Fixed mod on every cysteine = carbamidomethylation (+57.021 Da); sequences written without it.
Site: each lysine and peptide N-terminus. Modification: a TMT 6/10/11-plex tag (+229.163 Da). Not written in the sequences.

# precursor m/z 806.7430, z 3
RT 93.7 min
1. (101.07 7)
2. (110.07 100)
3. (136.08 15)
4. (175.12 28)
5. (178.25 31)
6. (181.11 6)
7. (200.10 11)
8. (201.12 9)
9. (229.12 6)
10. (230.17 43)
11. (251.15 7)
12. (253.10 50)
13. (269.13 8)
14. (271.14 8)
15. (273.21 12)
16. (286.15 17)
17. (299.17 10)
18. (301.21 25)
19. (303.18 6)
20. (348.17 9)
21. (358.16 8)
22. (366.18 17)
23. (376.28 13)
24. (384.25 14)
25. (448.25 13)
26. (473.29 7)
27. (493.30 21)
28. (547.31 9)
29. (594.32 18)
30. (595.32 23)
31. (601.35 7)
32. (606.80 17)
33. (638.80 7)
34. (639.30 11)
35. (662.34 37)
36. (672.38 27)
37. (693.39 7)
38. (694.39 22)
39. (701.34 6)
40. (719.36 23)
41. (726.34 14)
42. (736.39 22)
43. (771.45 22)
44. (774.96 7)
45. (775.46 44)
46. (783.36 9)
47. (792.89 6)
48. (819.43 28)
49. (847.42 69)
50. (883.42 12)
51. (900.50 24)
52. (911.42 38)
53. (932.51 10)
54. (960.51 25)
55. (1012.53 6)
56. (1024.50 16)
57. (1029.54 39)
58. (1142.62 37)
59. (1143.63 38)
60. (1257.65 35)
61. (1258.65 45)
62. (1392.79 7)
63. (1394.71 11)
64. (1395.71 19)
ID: AM(+15.99)YDGQIHDIEEVAQAVQR (99%)
Matched intensity: 68%
Bond coverage: 16 of 18
From protein: Cell division protein (Dhaf_2994, B8FYU4)
Organism: Desulfitobacterium hafniense
Measured neutral mass: 2417.207 Da
Matched peaks:
1. (101.07 7) [Q immonium]
2. (110.07 100) [H immonium]
3. (136.08 15) [Y immonium]
4. (175.12 28) [y1]
5. (178.25 31) [none]
6. (181.11 6) [none]
7. (200.10 11) [none]
8. (201.12 9) [none]
9. (229.12 6) [none]
10. (230.17 43) [intact tag]
11. (251.15 7) [none]
12. (253.10 50) [none]
13. (269.13 8) [none]
14. (271.14 8) [int AQA]
15. (273.21 12) [a1]
16. (286.15 17) [y2-17]
17. (299.17 10) [int GQI]
18. (301.21 25) [b1]
19. (303.18 6) [y2]
20. (348.17 9) [none]
21. (358.16 8) [int DIE]
22. (366.18 17) [int IHD]
23. (376.28 13) [none]
24. (384.25 14) [b2-64]
25. (448.25 13) [b2]
26. (473.29 7) [y4]
27. (493.30 21) [none]
28. (547.31 9) [b3-64]
29. (594.32 18) [none]
30. (595.32 23) [none]
31. (601.35 7) [y5]
32. (606.80 17) [none]
33. (638.80 7) [b9^2+]
34. (639.30 11) [b9^2+ M+1]
35. (662.34 37) [b4-64]
36. (672.38 27) [y6]
37. (693.39 7) [none]
38. (694.39 22) [none]
39. (701.34 6) [none]
40. (719.36 23) [b5-64]
41. (726.34 14) [b4]
42. (736.39 22) [none]
43. (771.45 22) [y7]
44. (774.96 7) [none]
45. (775.46 44) [none]
46. (783.36 9) [b5]
47. (792.89 6) [none]
48. (819.43 28) [none]
49. (847.42 69) [b6-64]
50. (883.42 12) [a6]
51. (900.50 24) [y8]
52. (911.42 38) [b6]
53. (932.51 10) [none]
54. (960.51 25) [b7-64]
55. (1012.53 6) [none]
56. (1024.50 16) [b7]
57. (1029.54 39) [y9]
58. (1142.62 37) [y10]
59. (1143.63 38) [y10 M+1]
60. (1257.65 35) [y11]
61. (1258.65 45) [y11 M+1]
62. (1392.79 7) [none]
63. (1394.71 11) [y12]
64. (1395.71 19) [none]

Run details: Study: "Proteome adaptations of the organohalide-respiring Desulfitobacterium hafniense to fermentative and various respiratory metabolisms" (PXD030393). Organism: Desulfitobacterium hafniense DCB-2. Sample details: strain: DCB-2; material: cells; extract: OFF-Gel peptide fraction; fraction: 01. Enzyme: trypsin. Fragment spectra were generated by HCD and measured on Orbitrap Fusion Lumos.